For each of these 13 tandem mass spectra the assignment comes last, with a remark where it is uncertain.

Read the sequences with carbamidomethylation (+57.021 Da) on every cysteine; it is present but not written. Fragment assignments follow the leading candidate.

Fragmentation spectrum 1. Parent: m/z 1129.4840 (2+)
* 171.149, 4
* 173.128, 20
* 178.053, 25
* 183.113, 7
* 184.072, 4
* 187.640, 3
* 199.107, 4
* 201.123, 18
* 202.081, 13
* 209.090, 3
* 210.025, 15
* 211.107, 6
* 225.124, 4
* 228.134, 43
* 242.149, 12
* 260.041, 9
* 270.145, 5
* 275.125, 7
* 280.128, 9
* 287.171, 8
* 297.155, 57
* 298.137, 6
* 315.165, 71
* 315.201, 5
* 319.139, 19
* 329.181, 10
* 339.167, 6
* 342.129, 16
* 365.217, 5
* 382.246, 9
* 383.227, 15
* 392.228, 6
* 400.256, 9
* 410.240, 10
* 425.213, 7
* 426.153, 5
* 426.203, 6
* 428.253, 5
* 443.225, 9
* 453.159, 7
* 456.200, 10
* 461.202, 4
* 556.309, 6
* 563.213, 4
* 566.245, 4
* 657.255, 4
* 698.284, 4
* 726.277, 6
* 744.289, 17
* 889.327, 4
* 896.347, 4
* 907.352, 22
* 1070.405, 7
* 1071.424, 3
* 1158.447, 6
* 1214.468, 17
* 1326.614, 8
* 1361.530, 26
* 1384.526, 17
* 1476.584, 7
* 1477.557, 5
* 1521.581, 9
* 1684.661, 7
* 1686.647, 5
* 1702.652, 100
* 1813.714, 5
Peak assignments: 319.139: y2 | 456.200: y3 | 744.289: y5 | 907.352: y6 | 1070.405: y7 | 1214.468: y9 | 1361.530: y10 | 1476.584: y11 | 1702.652: y13 | 228.134: b2 | 315.165: b3 | 428.253: b4 | 556.309: b5 | 566.245: y4-H2O | 1684.661: y13-H2O | 1813.714: y14-NH3 | 211.107: b2-NH3 | 297.155: b3-H2O | 298.137: b3-NH3 | 410.240: b4-H2O | 287.171: a3 | 400.256: a4 | 173.128: SL-CO internal | 183.113: SL-H2O internal | 184.072: NS-H2O internal | 201.123: SL internal | 202.081: NS internal | 242.149: LQ internal | 275.125: HH internal | 329.181: SLQ internal | 342.129: PED internal | 426.153: CQH internal | 443.225: NSLQ internal | 563.213: CQHH internal
Possible peptides:
1. INSLQPEDFGSYYCQHHY (secure, 99%)

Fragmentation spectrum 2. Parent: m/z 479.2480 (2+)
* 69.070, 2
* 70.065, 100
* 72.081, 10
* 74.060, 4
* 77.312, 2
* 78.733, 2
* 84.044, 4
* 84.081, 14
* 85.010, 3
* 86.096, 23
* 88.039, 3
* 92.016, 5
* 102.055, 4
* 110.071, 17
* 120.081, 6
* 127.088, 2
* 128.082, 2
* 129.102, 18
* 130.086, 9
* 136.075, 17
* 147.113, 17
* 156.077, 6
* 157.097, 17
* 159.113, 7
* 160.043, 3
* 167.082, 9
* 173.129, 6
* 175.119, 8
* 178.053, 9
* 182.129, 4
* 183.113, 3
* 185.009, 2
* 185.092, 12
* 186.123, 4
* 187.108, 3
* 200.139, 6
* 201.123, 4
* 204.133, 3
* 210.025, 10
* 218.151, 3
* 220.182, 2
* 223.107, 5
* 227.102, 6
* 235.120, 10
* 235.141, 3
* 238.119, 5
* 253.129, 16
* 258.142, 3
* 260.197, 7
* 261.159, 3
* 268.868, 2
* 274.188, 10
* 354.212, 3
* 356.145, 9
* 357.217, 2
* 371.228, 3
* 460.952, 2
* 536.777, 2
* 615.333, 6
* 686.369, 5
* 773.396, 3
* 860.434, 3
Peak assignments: 147.113: y1 | 260.197: y2 | 615.333: y5 | 773.396: y7 | 860.434: y8 | 185.092: b2 | 129.102: y1-H2O | 130.086: y1-NH3 | 371.228: y3-H2O | 167.082: b2-H2O | 238.119: b3-H2O | 157.097: a2 | 227.102: PE internal | 356.145: PEE internal | 70.065: immonium P | 84.044: immonium E-H2O | 84.081: immonium K-NH3 | 86.096: immonium L/I | 102.055: immonium E
Possible peptides:
1. PSASPEEIK (secure, 98%)

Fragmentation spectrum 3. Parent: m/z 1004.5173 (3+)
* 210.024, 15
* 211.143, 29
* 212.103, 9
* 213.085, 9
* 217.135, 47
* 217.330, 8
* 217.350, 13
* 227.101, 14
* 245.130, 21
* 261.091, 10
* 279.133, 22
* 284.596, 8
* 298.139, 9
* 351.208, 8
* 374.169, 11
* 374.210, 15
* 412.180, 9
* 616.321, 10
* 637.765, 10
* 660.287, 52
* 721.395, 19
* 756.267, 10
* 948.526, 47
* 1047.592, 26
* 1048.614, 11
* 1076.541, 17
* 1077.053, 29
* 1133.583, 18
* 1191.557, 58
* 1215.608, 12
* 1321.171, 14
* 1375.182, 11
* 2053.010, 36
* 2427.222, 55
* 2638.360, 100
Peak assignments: 721.395: y6 | 948.526: y9 | 1047.592: y10 | 2053.010: y18 | 1076.541: y19++ | 2638.360: y23 | 245.130: b2 | 374.169: b3 | 1375.182: y24-H2O++ | 217.135: a2 | 211.143: PI internal | 227.101: EP internal | 261.091: ME internal
Possible peptides:
1. LMEPIYLVEIQCPEQVVGGIYGVLNR with a sodium ion in place of a proton (+21.982 Da); the site is not settled (uncertain, 40%)
2. another sequence or form (uncertain, 60%)

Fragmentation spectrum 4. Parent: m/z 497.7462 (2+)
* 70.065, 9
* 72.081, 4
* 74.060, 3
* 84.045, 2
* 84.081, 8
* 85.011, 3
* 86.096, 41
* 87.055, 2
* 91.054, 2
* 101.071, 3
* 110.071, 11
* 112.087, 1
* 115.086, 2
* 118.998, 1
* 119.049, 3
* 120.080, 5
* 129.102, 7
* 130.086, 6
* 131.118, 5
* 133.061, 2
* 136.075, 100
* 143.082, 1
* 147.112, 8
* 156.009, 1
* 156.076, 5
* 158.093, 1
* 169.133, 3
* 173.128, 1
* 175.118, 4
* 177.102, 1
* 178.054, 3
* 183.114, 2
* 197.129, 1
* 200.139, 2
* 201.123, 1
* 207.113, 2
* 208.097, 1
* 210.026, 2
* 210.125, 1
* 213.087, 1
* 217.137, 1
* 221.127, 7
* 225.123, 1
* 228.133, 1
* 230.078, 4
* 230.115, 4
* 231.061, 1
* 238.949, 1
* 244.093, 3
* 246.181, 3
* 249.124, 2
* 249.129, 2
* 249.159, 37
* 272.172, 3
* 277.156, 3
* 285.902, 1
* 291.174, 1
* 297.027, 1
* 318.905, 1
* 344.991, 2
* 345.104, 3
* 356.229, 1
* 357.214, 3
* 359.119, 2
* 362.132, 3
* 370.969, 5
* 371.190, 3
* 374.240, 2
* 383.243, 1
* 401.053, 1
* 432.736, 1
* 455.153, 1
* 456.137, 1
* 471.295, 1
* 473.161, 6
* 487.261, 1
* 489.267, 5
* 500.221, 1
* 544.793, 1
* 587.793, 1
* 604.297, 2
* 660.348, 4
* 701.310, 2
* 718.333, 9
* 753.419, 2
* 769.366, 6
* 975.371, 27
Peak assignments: 147.112: y1 | 246.181: y2 | 374.240: y3 | 489.267: y4 | 604.297: y5 | 718.333: y6 | 277.156: b2 | 129.102: y1-H2O | 130.086: y1-NH3 | 356.229: y3-H2O | 357.214: y3-NH3 | 701.310: y6-NH3 | 249.159: a2 | 200.139: LN-CO internal | 228.133: LN internal | 230.078: ND internal | 231.061: DD internal | 244.093: DQ internal | 345.104: NDD internal | 359.119: DDQ internal | 473.161: NDDQ internal | 72.081: immonium V | 84.045: immonium Q-NH3 | 84.081: immonium K-NH3 | 86.096: immonium L/I | 87.055: immonium N | 101.071: immonium Q | 136.075: immonium Y
Possible peptides:
1. YLNDDQVK (probable, 90%)

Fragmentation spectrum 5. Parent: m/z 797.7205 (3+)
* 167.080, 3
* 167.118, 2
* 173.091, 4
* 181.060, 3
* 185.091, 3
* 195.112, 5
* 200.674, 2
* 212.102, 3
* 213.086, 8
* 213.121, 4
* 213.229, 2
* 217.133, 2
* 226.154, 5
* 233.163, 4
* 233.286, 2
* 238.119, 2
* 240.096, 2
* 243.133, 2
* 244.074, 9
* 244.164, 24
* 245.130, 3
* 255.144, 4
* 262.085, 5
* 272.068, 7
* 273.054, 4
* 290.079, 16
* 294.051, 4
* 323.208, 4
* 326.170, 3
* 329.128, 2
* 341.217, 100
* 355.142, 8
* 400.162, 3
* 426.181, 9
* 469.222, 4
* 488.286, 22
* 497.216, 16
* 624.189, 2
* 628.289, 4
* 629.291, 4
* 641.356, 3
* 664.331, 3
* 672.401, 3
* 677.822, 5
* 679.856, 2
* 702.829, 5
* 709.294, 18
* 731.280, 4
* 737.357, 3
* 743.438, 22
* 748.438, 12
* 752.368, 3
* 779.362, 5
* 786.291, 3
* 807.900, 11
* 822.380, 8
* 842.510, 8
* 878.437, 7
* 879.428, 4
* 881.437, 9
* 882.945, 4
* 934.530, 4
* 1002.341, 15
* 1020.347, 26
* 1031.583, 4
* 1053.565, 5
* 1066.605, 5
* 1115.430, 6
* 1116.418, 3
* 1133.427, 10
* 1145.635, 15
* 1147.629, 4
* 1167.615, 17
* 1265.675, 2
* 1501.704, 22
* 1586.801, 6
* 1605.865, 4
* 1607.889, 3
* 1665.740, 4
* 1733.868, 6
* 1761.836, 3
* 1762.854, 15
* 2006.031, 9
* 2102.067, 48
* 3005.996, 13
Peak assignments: 244.164: y2 | 341.217: y3 | 488.286: y4 | 748.438: y6 | 934.530: y8 | 1031.583: y9 | 1145.635: y11 | 1605.865: y15 | 2102.067: y20 | 290.079: b2 | 786.291: b7 | 1020.347: b9 | 1133.427: b10 | 226.154: y2-H2O | 323.208: y3-H2O | 272.068: b2-H2O | 1002.341: b9-H2O | 1115.430: b10-H2O | 262.085: a2 | 167.080: PS-H2O internal | 167.118: PP-CO internal | 185.091: PS internal | 195.112: PP internal | 212.102: GGP internal | 217.133: FP-CO internal | 245.130: FP internal | 329.128: PCA internal | 355.142: CPP internal | 400.162: PCAA internal | 426.181: PPCA internal | 497.216: PPCAA internal
Possible peptides:
1. ECPPCAAPDLLGGPSVFIFPPK plus a sodium ion in place of a proton (+21.982 Da), site not determined (probable, 90%)

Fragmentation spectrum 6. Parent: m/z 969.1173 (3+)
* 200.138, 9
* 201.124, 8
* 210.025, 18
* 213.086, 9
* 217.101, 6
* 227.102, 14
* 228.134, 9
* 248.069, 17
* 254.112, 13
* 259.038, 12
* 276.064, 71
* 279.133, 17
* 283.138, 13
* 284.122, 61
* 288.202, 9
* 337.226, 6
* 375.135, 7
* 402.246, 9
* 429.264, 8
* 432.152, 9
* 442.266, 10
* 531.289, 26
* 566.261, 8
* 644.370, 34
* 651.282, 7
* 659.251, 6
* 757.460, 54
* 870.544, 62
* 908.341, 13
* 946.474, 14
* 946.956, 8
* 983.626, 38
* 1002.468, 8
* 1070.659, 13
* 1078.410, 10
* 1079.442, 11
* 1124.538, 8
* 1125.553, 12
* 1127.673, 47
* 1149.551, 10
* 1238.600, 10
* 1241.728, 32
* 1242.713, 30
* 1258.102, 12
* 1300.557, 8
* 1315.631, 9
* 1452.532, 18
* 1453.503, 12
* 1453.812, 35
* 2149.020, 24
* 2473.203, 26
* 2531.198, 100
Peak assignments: 288.202: y2 | 402.246: y3 | 531.289: y4 | 644.370: y5 | 757.460: y6 | 870.544: y7 | 983.626: y8 | 1070.659: y9 | 1127.673: y10 | 1241.728: y11 | 1453.812: y13 | 2149.020: y19 | 1124.538: y20++ | 2531.198: y23 | 1315.631: y24++ | 276.064: b2 | 375.135: b3 | 432.152: b4 | 908.341: b8 | 1452.532: b13 | 248.069: a2 | 200.138: NL-CO internal | 201.124: SI internal | 213.086: PD internal | 227.102: PE internal | 228.134: NL internal | 283.138: ANP internal | 284.122: GPE internal
Possible peptides:
1. DCVGPEVEQACANPDNGSIILLENLR plus a sodium ion in place of a proton (+21.982 Da), site not determined (probable, 90%)

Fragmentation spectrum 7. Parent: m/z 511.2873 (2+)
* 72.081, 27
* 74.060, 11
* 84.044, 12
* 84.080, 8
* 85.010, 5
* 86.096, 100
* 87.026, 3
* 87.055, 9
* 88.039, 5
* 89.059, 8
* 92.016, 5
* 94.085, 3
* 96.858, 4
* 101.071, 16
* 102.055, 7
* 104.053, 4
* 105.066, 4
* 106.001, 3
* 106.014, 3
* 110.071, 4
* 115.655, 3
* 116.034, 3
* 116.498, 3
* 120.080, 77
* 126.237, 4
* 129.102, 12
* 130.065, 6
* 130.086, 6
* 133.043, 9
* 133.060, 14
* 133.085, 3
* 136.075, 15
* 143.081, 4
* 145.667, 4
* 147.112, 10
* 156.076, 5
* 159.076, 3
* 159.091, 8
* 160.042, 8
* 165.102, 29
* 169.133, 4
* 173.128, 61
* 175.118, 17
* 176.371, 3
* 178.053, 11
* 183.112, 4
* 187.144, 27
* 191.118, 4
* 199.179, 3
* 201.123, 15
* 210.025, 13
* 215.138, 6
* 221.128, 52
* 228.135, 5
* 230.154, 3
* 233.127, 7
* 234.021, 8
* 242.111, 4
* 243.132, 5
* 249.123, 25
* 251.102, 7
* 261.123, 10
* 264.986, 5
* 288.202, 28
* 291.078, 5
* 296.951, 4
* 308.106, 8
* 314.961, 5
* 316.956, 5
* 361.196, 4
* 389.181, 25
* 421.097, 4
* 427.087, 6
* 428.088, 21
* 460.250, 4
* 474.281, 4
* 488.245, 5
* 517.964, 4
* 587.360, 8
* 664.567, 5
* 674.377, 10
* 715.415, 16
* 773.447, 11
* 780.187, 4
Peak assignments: no ion series assigned
Possible peptides: unassigned

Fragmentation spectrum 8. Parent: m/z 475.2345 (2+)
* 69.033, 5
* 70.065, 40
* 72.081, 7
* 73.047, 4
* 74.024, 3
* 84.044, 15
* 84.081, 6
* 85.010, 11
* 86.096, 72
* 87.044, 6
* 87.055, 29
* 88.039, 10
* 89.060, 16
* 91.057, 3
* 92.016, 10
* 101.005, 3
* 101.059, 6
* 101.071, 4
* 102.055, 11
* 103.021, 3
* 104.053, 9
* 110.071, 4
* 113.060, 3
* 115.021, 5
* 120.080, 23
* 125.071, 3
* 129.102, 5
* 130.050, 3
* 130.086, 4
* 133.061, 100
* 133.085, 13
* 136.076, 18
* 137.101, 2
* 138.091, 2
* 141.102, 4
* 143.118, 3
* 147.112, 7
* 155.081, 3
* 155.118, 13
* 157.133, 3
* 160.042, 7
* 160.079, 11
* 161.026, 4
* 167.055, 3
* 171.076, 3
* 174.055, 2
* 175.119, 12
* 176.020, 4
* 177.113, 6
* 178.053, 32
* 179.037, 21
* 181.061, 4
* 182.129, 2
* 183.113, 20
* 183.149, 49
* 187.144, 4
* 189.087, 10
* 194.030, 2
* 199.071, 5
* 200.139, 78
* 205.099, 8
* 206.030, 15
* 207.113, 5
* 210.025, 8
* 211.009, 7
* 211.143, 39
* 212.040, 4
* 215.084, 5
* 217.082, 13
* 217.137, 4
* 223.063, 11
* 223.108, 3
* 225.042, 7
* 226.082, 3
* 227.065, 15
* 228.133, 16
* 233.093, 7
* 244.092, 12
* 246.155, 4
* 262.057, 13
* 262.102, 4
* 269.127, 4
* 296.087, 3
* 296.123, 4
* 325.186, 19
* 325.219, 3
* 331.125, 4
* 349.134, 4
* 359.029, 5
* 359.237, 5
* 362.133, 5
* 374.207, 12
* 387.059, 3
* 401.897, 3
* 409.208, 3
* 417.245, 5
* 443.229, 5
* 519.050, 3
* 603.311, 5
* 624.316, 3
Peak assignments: 133.061: y1 | 262.102: y2 | 349.134: y3 | 228.133: b2 | 325.186: b3 | 244.092: y2-H2O | 331.125: y3-H2O | 87.055: a1 | 200.139: a2 | 374.207: PIY internal | 70.065: immonium P | 84.044: immonium E-H2O | 86.096: immonium L/I | 102.055: immonium E | 136.076: immonium Y
Possible peptides:
1. NLPIYSEN (probable, 90%)

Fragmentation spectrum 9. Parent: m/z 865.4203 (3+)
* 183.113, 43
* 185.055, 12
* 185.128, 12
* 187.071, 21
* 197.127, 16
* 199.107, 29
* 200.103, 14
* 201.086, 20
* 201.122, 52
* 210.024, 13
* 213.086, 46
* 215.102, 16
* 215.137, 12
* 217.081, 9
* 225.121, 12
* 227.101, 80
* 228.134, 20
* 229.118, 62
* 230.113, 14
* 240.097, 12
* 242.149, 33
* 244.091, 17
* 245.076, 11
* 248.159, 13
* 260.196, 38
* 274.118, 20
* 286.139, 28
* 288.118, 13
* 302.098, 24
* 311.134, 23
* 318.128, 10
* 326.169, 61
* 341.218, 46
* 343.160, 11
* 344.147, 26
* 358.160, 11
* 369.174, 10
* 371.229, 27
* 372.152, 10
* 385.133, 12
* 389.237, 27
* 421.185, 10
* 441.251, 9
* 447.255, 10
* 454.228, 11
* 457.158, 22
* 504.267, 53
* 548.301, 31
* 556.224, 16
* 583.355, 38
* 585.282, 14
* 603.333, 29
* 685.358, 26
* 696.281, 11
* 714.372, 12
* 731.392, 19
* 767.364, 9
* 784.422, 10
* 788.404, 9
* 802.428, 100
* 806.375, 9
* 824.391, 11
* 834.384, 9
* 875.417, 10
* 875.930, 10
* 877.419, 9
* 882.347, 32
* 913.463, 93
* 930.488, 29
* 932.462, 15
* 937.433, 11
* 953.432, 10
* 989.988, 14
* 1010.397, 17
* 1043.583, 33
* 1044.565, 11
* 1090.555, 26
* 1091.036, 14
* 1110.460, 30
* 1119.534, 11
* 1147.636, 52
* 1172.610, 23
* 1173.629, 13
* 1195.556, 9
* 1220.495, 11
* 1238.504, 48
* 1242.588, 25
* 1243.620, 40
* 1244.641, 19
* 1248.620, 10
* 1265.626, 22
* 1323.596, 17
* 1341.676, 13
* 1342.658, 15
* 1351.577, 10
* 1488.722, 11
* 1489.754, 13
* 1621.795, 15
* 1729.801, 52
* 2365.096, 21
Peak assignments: 260.196: y2 | 389.237: y3 | 504.267: y4 | 603.333: y5 | 731.392: y6 | 802.428: y7 | 930.488: y8 | 1043.583: y9 | 1172.610: y10 | 1621.795: y14 | 229.118: b2 | 286.139: b3 | 1110.460: b10 | 1238.504: b11 | 1351.577: b12 | 371.229: y3-H2O | 714.372: y6-NH3 | 784.422: y7-H2O | 913.463: y8-NH3 | 1220.495: b11-H2O | 201.122: a2 | 1323.596: a12 | 288.118: GET internal | 302.098: DGE internal | 318.128: TTD internal | 343.160: QVD internal | 344.147: VDE internal | 358.160: DEL internal
Possible peptides:
1. LDGETTDLQDQIAELQAQVDELK with a sodium ion in place of a proton (+21.982 Da); the site is not settled (probable, 90%)

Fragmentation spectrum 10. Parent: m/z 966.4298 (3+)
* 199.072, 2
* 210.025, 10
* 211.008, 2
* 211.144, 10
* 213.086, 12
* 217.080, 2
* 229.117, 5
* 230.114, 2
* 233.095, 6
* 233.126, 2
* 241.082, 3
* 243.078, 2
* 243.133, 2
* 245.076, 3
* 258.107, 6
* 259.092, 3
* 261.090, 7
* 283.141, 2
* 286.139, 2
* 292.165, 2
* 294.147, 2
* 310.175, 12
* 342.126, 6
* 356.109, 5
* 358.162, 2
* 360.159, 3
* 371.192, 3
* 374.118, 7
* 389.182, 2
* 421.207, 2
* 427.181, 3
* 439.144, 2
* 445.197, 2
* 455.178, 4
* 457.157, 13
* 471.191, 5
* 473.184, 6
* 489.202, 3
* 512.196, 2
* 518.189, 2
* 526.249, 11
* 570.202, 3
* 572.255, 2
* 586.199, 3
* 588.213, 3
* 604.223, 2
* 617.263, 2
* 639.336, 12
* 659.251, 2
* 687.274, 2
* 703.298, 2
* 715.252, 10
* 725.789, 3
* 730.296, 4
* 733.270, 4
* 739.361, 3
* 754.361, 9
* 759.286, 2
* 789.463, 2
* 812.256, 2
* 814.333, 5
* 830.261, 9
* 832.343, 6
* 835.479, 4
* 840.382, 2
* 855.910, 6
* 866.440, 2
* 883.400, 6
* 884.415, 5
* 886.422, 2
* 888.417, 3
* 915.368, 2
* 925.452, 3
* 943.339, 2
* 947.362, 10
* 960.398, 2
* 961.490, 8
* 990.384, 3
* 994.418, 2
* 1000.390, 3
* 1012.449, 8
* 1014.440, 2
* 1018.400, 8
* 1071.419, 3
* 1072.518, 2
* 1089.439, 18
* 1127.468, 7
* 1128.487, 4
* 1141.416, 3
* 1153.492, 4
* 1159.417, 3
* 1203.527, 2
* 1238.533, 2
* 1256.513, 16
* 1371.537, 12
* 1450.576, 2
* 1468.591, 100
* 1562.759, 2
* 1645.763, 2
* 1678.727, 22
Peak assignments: 310.175: y2 | 526.249: y4 | 639.336: y5 | 754.361: y6 | 883.400: y7 | 1012.449: y8 | 1127.468: y9 | 1256.513: y10 | 1371.537: y11 | 1468.591: y12 | 261.090: b2 | 360.159: b3 | 489.202: b4 | 733.270: b6 | 832.343: b7 | 947.362: b8 | 1018.400: b9 | 1089.439: b10 | 292.165: y2-H2O | 421.207: y3-H2O | 1450.576: y12-H2O | 725.789: y12-H2O++ | 243.078: b2-H2O | 471.191: b4-H2O | 715.252: b6-H2O | 814.333: b7-H2O | 1000.390: b9-H2O | 1071.419: b10-H2O | 233.095: a2 | 960.398: precursor-NH3+++ | 199.072: SE-H2O internal | 211.144: LP internal | 213.086: PD internal | 217.080: SE internal | 229.117: VE internal | 241.082: EE-H2O internal | 245.076: ED internal | 258.107: DAA internal | 259.092: EE internal | 286.139: VDA internal | 342.126: PDE internal | 356.109: EED-H2O internal | 358.162: VEE internal | 371.192: DAAL internal | 374.118: EED internal | 457.157: PDED internal | 473.184: VEED internal | 586.199: PDEDE internal
Possible peptides:
1. EMVEEDVDAALP[Oxidation]LPDEDEEDLSEYK as its M+1 isotope (probable, 90%)

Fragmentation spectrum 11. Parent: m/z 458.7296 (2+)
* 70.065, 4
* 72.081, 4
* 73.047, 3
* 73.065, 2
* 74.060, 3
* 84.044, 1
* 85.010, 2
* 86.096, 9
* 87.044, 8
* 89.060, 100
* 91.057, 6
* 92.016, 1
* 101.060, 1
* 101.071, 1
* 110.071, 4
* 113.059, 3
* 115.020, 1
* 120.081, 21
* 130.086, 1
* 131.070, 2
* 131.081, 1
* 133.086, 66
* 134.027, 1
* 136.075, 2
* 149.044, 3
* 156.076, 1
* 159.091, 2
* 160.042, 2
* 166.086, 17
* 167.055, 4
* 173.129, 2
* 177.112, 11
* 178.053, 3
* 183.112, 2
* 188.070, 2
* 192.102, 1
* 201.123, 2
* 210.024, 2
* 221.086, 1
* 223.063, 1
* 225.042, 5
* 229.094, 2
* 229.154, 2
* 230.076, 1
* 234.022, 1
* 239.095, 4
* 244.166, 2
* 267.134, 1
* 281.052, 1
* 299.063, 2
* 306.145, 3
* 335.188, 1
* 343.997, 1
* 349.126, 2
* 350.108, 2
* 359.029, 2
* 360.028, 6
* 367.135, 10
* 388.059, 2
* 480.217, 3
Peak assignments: 166.086: y1 | 267.134: y2 | 230.076: b2 | 367.135: b3 | 480.217: b4 | 306.145: y3-H2O | 335.188: y6-H2O++ | 349.126: b3-H2O | 350.108: b3-NH3 | 74.060: immonium T | 86.096: immonium L/I | 110.071: immonium H | 120.081: immonium F
Possible peptides:
1. DNHLLGTF (favoured, 65%)
2. another sequence or form (outside chance, 35%)

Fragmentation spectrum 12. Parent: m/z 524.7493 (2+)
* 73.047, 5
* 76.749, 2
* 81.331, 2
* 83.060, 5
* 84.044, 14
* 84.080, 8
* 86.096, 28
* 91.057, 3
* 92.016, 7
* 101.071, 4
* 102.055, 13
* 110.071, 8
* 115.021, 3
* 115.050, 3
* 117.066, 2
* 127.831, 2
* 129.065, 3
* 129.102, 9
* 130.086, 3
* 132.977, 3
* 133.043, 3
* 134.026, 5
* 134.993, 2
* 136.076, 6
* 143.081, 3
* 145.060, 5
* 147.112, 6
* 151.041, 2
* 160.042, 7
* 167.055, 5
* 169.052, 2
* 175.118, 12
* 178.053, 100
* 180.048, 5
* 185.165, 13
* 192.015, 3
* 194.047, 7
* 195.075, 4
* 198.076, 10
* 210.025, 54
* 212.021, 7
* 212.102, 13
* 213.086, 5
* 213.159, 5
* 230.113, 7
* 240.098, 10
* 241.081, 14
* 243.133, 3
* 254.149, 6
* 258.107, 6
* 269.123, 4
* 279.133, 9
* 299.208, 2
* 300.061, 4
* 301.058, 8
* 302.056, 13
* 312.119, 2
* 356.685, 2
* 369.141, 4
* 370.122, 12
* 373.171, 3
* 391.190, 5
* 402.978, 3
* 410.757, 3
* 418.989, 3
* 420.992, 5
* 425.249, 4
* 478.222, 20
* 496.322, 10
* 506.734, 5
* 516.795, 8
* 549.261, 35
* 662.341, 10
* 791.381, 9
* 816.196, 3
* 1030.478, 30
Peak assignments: 175.118: y1 | 391.190: y3 | 478.222: y4 | 549.261: y5 | 662.341: y6 | 791.381: y7 | 258.107: b2 | 240.098: b2-H2O | 241.081: b2-NH3 | 369.141: b3-H2O | 370.122: b3-NH3 | 101.071: a1 | 230.113: a2 | 84.044: immonium E-H2O | 86.096: immonium L/I | 102.055: immonium E
Possible peptides:
1. QEELASSER (secure, 99%)

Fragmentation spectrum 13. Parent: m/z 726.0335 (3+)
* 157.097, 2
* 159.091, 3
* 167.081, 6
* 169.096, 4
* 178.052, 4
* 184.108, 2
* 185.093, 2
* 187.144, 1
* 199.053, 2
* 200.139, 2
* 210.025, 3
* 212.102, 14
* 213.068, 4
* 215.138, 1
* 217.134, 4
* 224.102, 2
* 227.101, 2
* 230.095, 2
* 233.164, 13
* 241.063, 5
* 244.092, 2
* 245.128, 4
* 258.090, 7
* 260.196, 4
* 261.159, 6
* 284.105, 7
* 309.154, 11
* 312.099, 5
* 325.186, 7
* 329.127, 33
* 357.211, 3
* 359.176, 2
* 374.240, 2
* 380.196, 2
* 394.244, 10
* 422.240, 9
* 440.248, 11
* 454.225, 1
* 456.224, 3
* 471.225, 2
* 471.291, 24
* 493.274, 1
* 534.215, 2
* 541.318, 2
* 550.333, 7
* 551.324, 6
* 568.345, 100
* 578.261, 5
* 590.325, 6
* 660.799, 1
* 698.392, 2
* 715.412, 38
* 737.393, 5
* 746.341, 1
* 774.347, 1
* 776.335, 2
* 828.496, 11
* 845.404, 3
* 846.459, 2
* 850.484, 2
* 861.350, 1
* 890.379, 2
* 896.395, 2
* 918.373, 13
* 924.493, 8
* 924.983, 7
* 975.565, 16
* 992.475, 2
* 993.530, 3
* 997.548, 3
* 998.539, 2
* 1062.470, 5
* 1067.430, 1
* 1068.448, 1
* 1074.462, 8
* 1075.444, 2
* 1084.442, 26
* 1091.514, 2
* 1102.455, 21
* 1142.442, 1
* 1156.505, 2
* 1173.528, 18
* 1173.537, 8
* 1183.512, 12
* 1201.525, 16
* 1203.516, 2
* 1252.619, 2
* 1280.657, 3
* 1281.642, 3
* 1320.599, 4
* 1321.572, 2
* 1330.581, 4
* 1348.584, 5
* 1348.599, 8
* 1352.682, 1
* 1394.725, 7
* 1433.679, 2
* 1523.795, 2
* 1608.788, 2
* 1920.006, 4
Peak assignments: 260.196: y2 | 374.240: y3 | 471.291: y4 | 568.345: y5 | 715.412: y6 | 828.496: y7 | 975.565: y8 | 1523.795: y14 | 924.493: y17++ | 258.090: b2 | 329.127: b3 | 861.350: b8 | 918.373: b9 | 1102.455: b11 | 1201.525: b12 | 1348.599: b13 | 357.211: y3-NH3 | 698.392: y6-NH3 | 1084.442: b11-H2O | 1183.512: b12-H2O | 1330.581: b13-H2O | 230.095: a2 | 890.379: a9 | 1074.462: a11 | 1173.528: a12 | 1320.599: a13 | 157.097: PS-CO internal | 167.081: PS-H2O internal | 169.096: PA internal | 184.108: PN-CO internal | 185.093: PS internal | 212.102: PN internal | 217.134: FP-CO internal | 233.164: FI-CO internal | 245.128: FP internal | 261.159: FI internal | 309.154: PPN internal | 325.186: PNL internal | 422.240: PPNI internal | 456.224: FPPN internal | 493.274: PAPNL internal
Possible peptides:
1. CPAPNLEGGPSVFIFPPNIK, carrying a sodium ion in place of a proton (+21.982 Da) at an undetermined site (probable, 90%)

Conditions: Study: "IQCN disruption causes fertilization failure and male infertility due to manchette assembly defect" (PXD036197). The sample was taken from Mus musculus. The study examines how loss of the IQ-motif protein IQCN causes sperm head defects and fertilization failure. Calmodulin was immunoprecipitated from testes of wild-type and Iqcn knockout mice (two per group) and co-precipitated proteins were quantified label-free by LC-MS to find calmodulin-binding proteins altered by IQCN loss. enzyme=trypsin. The instrument was Q Exactive HF. The peak lists were processed by MaxQuant, which moves fragments of known charge to their 1+ m/z.